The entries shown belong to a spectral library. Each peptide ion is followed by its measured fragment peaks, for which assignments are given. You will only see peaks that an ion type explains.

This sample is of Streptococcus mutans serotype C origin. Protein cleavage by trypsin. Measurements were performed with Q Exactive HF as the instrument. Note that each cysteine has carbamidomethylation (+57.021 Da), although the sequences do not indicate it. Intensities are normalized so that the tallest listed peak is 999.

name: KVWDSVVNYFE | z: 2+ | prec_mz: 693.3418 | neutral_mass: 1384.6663
120.081;999 [immonium F]
136.075;931 [immonium Y]
295.128;247 [y2]
928.482;228 [b8]
148.060;198 [y1]
715.382;173 [b6]
102.055;147 [immonium E]
159.091;144 [immonium W]
814.451;114 [b7]
911.456;101 [b8-NH3]
1091.544;95 [b9]
Assignment confidence: 99%